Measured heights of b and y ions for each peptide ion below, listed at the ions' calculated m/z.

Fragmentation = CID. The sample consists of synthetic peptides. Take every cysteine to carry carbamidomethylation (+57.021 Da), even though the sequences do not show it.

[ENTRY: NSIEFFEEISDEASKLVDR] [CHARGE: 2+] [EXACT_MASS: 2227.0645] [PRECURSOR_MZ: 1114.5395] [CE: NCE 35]
315.166=10 "b3"
389.214=100 "y3"
444.209=60 "b4"
502.298=260 "y4"
591.277=40 "b5"
630.393=130 "y5"
681.349=10 "y12 2+"
717.425=310 "y6"
738.346=60 "b6"
745.870=20 "y13 2+"
788.462=400 "y7"
819.404=60 "y14 2+"
867.388=60 "b7"
892.939=529 "y15 2+"
917.505=999 "y8"
920.436=20 "b16 2+"
957.460=380 "y16 2+"
969.970=20 "b17 2+"
996.431=150 "b8"
1014.002=310 "y17 2+"
1032.532=430 "y9"
1057.518=130 "y18 2+"
1119.564=529 "y10"
1196.547=40 "b10"
1232.648=719 "y11"
1311.574=60 "b11"
1361.691=579 "y12"
1440.617=30 "b12"
1490.733=509 "y13"
1511.654=40 "b13"
1598.686=20 "b14"
1637.802=360 "y14"
1726.781=20 "b15"
1784.870=160 "y15"
1839.865=60 "b16"
1913.913=90 "y16"
1938.933=40 "b17"

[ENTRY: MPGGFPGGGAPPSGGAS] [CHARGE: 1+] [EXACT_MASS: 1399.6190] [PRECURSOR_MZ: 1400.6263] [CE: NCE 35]
475.215=30 "y6"
572.267=959 "y7"
643.305=30 "y8"
644.286=10 "b7"
700.326=20 "y9"
701.308=20 "b8"
757.348=20 "y10"
758.329=40 "b9"
814.369=10 "y11"
829.366=330 "b10"
911.422=999 "y12"
926.419=40 "b11"
1058.490=100 "y13"
1110.504=100 "b13"
1115.512=40 "y14"
1167.525=90 "b14"
1172.533=300 "y15"
1224.547=70 "b15"
1269.586=110 "y16"
1295.584=370 "b16"

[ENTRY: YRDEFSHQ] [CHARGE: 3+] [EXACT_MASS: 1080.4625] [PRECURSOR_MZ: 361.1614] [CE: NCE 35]
147.076=79 "y1"
186.087=26 "y3 2+"
218.103=79 "b3 2+"
259.622=408 "y4 2+"
282.624=592 "b4 2+"
284.135=79 "y2"
320.172=105 "b2"
324.143=92 "y5 2+"
371.167=999 "y3"
381.656=39 "y6 2+"
399.674=26 "b6 2+"
435.199=118 "b3"
459.707=210 "y7 2+"
468.204=223 "b7 2+"
518.236=447 "y4"
564.241=394 "b4"

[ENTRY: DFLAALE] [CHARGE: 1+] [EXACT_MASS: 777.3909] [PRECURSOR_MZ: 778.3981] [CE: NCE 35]
261.145=20 "y2"
263.103=10 "b2"
332.182=20 "y3"
376.187=50 "b3"
403.219=50 "y4"
447.224=70 "b4"
516.303=60 "y5"
518.261=410 "b5"
631.345=999 "b6"

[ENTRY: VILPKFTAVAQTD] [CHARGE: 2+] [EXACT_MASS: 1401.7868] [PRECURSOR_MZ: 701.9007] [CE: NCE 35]
213.160=100 "b2"
235.092=110 "y2"
326.244=270 "b3"
363.151=110 "y3"
400.257=20 "b7 2+"
434.188=320 "y4"
485.310=30 "b9 2+"
490.756=20 "y9 2+"
520.829=60 "b10 2+"
533.257=100 "y5"
539.282=500 "y10 2+"
551.392=40 "b5"
584.858=300 "b11 2+"
595.824=799 "y11 2+"
604.294=130 "y6"
635.382=999 "b12 2+"
652.366=30 "y12 2+"
799.508=100 "b7"
852.410=30 "y8"
870.545=130 "b8"
969.613=989 "b9"
980.505=20 "y9"
1040.650=330 "b10"
1077.557=899 "y10"
1168.709=350 "b11"
1190.642=170 "y11"

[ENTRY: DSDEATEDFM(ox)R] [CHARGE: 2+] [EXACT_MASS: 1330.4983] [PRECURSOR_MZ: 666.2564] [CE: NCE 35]
203.066=10 "b2"
318.093=80 "b3"
322.154=70 "y2"
407.674=10 "y6 2+"
443.192=10 "y7 2+"
447.136=160 "b4"
469.223=170 "y3"
507.713=20 "y8 2+"
518.173=380 "b5"
565.227=180 "y9 2+"
584.250=559 "y4"
608.743=30 "y10 2+"
619.221=230 "b6"
713.292=509 "y5"
748.263=160 "b7"
814.340=999 "y6"
863.290=100 "b8"
885.377=529 "y7"
1010.359=60 "b9"
1014.420=110 "y8"
1129.447=50 "y9"
1157.394=80 "b10"

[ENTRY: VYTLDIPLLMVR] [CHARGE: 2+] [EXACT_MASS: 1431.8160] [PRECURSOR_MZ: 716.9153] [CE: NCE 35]
263.139=50 "b2"
274.187=30 "y2"
364.187=80 "b3"
405.228=100 "y3"
477.271=30 "b4"
518.312=30 "y4"
585.849=60 "y10 2+"
592.298=130 "b5"
631.396=10 "y5"
667.381=30 "y11 2+"
705.382=270 "b6"
728.449=999 "y6"
841.533=210 "y7"
915.519=20 "b8"
956.560=420 "y8"
1028.603=60 "b9"
1069.644=140 "y9"
1159.643=40 "b10"
1170.692=270 "y10"
1258.712=20 "b11"